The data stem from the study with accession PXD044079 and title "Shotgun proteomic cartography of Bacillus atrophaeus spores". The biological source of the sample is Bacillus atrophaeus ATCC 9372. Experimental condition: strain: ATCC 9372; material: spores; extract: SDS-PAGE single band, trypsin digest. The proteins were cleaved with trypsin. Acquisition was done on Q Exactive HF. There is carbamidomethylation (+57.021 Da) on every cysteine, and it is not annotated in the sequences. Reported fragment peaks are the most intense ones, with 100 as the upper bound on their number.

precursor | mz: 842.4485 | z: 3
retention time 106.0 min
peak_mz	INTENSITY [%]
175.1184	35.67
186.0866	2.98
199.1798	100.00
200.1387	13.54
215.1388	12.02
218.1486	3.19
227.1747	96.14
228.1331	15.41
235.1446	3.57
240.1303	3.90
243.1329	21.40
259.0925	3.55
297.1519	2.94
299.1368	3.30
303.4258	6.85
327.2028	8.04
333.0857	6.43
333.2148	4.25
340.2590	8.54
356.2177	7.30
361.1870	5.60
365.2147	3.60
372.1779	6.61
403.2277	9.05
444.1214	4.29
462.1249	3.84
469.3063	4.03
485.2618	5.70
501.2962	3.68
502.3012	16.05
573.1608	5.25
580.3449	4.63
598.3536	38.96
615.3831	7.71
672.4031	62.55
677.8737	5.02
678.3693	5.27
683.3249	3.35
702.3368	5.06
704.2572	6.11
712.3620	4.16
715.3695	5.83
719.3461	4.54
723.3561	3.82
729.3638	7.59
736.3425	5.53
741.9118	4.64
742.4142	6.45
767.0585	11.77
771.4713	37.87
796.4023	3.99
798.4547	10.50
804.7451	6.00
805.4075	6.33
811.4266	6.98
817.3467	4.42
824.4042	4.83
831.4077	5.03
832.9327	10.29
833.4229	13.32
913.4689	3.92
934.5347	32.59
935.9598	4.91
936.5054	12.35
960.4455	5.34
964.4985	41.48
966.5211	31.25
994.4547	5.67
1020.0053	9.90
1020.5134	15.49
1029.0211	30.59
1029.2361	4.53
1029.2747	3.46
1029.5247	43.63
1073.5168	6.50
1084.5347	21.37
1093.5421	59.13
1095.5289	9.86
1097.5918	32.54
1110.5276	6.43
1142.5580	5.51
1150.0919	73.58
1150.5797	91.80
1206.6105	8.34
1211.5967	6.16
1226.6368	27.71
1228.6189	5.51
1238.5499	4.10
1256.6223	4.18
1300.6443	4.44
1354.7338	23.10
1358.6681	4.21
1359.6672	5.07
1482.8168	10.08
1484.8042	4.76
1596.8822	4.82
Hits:
1. LLIEEGCDIKKEYYVGLVLDR (confidence 0.99)
Elemental formula: C114H185N27O35S
Calculated monoisotopic mass: 2524.3247 Da
Precursor mass error: -0.4 ppm
Cleavages seen: 17 of 20
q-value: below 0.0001
From protein: Succinate--CoA ligase [ADP-forming] subunit beta (sucC, A0ABN3Z9V8)
Location: 96-116
Observed mass: 2524.324 Da
Residues whose order the peaks leave open: G6-D8, L19-D20
Explained peaks: y1 = 175.12, y3 = 403.23, y4 = 502.30, y5 = 615.38, y6 = 672.40, y7 = 771.47, y8 = 934.53, y9 = 1097.59, y10 = 1226.64, y11 = 1354.73, y11(2+) = 677.87, y12 = 1482.82, y12(2+) = 741.91, y13(2+) = 798.45, y16(2+) = 964.50, y17(2+) = 1029.02, y18(2+) = 1093.54, y18(3+) = 729.36, y19(2+) = 1150.09, y19(3+) = 767.06, y20(2+) = 1206.61, b2 = 227.17, b3 = 340.26, b4 = 469.31, b5 = 598.35, b13(2+) = 796.40, y17-H2O(2+) = 1020.01, y17-NH3(2+) = 1020.51, y18-H2O(2+) = 1084.53, a2 = 199.18, int. IE-CO = 215.14, int. IE = 243.13, int. EE = 259.09, int. GCD = 333.09, int. LIE = 356.22, int. IEE = 372.18, int. EGCD = 462.12, int. LIEE = 485.26, y11(2+) 13C = 678.37, y12(2+) 13C = 742.41, y17(2+) 13C = 1029.52